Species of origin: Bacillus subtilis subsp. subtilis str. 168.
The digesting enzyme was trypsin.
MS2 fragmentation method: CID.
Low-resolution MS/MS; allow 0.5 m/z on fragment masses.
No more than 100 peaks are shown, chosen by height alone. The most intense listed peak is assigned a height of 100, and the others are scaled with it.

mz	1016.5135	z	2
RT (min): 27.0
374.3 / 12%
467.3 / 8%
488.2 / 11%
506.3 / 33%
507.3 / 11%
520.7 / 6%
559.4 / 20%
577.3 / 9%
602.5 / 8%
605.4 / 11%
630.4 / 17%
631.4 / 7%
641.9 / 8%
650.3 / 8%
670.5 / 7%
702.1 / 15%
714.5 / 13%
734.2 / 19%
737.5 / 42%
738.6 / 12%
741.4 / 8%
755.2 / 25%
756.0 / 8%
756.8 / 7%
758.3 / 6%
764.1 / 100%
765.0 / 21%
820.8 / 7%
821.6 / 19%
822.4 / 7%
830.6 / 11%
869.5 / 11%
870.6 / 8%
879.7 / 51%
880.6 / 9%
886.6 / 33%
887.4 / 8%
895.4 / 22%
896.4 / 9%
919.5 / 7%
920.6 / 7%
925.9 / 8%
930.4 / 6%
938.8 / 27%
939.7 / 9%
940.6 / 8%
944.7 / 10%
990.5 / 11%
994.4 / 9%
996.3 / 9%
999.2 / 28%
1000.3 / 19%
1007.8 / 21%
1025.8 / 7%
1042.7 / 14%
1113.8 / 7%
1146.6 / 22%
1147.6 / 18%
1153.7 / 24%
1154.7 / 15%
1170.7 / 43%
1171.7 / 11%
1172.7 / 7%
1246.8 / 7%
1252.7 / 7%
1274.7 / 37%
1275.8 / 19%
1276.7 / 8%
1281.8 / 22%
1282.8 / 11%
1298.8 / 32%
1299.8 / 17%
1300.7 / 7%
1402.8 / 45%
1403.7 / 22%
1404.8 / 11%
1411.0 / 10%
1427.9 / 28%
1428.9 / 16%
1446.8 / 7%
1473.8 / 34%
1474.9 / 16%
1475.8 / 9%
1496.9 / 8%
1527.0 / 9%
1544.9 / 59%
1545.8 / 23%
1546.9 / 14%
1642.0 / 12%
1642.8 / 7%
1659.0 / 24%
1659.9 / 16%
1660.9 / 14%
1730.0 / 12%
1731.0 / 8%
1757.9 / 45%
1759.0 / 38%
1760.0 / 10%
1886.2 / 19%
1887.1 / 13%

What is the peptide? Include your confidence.
#1 (cam)-VSFDVEQGARGAQAANVQK (90%)

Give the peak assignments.
764.1 -> y15++; 1544.9 -> b15; 879.7 -> b17++; 1402.8 -> b13; 1757.9 -> b17; 1170.7 -> y12; 737.5 -> b14++; 1759.0 -> b17 isotope; 1274.7 -> b12; 1473.8 -> b14; 886.6 -> y9; 506.3 -> b4; 1298.8 -> y13; 1427.9 -> y14; 938.8 -> y18++; 1659.0 -> b16; 1153.7 -> y12-NH3; 1545.8 -> b15 isotope; 1403.7 -> b13 isotope; 1146.6 -> b10; 1007.8 -> parent-H2O++; 559.4 -> y5; 1275.8 -> b12 isotope; 1147.6 -> b10 isotope; 630.4 -> y6; 1299.8 -> y13 isotope; 1659.9 -> b16 isotope; 1474.9 -> b14 isotope; 1428.9 -> y14 isotope; 702.1 -> b13++; 1154.7 -> y12-NH3 isotope; 1042.7 -> y10; 714.5 -> y14++; 1730.0 -> a17; 1642.0 -> y16; 374.3 -> y3; 1171.7 -> y12 isotope; 869.5 -> y9-NH3; 488.2 -> b4-H2O or y4; 507.3 -> b4 isotope; 605.4 -> b5; 990.5 -> b9; 1527.0 -> y15; 577.3 -> a5; 602.5 -> b11++; 741.4 -> y7-NH3; 870.6 -> y9-NH3 isotope; 887.4 -> y9 isotope; 1642.8 -> y16 isotope; 631.4 -> y6 isotope; 1246.8 -> a12; 1113.8 -> y11; 919.5 -> b8

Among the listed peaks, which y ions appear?
y3, y5, y6, y9, y10, y11, y12, y13, y14, y15, y16 and y18.

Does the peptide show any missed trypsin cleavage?
1: after R10.